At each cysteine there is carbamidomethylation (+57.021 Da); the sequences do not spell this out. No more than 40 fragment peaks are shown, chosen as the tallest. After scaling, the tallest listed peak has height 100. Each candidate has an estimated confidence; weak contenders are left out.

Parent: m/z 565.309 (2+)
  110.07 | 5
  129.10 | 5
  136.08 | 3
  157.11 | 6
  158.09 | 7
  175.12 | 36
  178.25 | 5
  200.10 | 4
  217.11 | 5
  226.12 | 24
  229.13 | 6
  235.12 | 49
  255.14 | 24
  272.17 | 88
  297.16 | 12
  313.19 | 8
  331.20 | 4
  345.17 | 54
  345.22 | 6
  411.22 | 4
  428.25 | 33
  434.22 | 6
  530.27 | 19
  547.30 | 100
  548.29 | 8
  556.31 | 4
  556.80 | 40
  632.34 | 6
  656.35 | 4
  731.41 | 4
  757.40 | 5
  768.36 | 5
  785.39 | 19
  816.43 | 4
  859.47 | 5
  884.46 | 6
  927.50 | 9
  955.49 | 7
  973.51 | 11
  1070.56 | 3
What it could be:
1) RNQVSAEVAR - 99%
Modified residues: none
Formula: C45H80N18O16
Share of listed intensity explained: 29%
Bond coverage: 8 of 9
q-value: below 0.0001
Measured neutral mass: 1128.603 Da
Peak annotations:
  110.07 | 5 <?>
  129.10 | 5 <?>
  136.08 | 3 <?>
  157.11 | 6 <y_1-18>
  158.09 | 7 <y_1-17>
  175.12 | 36 <y_1>
  178.25 | 5 <?>
  200.10 | 4 <?>
  217.11 | 5 <?>
  226.12 | 24 <?>
  229.13 | 6 <y_2-17>
  235.12 | 49 <?>
  255.14 | 24 <?>
  272.17 | 88 <?>
  297.16 | 12 <?>
  313.19 | 8 <?>
  331.20 | 4 <?>
  345.17 | 54 <?>
  345.22 | 6 <y_3>
  411.22 | 4 <?>
  428.25 | 33 <?>
  434.22 | 6 <b_8-17^2>
  530.27 | 19 <?>
  547.30 | 100 <?>
  548.29 | 8 <?>
  556.31 | 4 <precursor-18^2>
  556.80 | 40 <precursor-17^2>
  632.34 | 6 <y_6>
  656.35 | 4 <b_6>
  731.41 | 4 <y_7>
  757.40 | 5 <a_7>
  768.36 | 5 <b_7-17>
  785.39 | 19 <b_7>
  816.43 | 4 <?>
  859.47 | 5 <y_8>
  884.46 | 6 <b_8>
  927.50 | 9 <a_9>
  955.49 | 7 <b_9>
  973.51 | 11 <y_9>
  1070.56 | 3 <?>

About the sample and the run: Material from Moorella thermoacetica ATCC 39073 was analysed. Sample conditions: strain: ATCC 39073. Protein cleavage by trypsin. Run on Orbitrap Fusion Lumos, fragmented with HCD.